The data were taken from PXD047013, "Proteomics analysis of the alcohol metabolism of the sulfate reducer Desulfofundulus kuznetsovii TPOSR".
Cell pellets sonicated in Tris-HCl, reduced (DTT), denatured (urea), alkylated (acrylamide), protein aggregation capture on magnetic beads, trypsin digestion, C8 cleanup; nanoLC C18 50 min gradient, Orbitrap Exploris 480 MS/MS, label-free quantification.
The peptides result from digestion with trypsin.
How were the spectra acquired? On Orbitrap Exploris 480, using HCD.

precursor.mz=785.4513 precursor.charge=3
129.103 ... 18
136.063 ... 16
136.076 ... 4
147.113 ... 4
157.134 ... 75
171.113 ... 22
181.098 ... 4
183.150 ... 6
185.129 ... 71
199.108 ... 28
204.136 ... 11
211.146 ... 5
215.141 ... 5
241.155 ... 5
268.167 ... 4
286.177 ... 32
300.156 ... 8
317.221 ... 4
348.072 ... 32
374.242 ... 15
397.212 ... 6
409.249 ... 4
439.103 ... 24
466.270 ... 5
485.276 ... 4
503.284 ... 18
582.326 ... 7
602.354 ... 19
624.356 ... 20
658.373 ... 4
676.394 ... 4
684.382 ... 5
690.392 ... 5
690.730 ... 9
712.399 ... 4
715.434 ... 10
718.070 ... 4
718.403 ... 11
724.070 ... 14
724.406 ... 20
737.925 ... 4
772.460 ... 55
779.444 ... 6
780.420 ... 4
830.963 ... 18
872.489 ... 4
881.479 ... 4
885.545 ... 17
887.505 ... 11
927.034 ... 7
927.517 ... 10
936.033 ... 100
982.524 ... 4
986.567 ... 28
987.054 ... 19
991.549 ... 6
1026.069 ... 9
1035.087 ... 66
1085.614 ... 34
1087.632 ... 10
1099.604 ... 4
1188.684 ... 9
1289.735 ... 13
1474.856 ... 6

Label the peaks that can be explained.
147.113 is y1, 204.136 is y2, 317.221 is y3, 374.242 is y4, 503.284 is y5, 602.354 is y6, 715.434 is y7, 772.460 is y8, 885.545 is y9, 1087.632 is y11, 1188.684 is y12, 1289.735 is y13, 1474.856 is y15, 737.925 is y15++, 830.963 is y17++, 887.505 is y18++, 936.033 is y19++, 986.567 is y20++, 1035.087 is y21++, 690.392 is y21+++, 1085.614 is y22++, 724.070 is y22+++, 185.129 is b2, 286.177 is b3, 129.103 is y1-H2O, 485.276 is y5-H2O, 927.034 is y19-H2O++, 927.517 is y19-NH3++, 1026.069 is y21-H2O++, 268.167 is b3-H2O, 466.270 is b5-H2O, 157.134 is a2, 779.444 is prec-H2O+++, 171.113 is LG internal, 181.098 is TP-H2O internal, 183.150 is PL-CO internal, 199.108 is TP internal, 211.146 is PL internal, 215.141 is IT internal, 300.156 is TPT internal, 397.212 is TPTP internal, 409.249 is PTPL internal, 582.326 is PLGEGK internal, 690.730 is y21+++ iso1, 724.406 is y22+++ iso1

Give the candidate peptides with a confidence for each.
AITPTPLGEGKTTTTIGLVEGLGK
Confidence: 0.99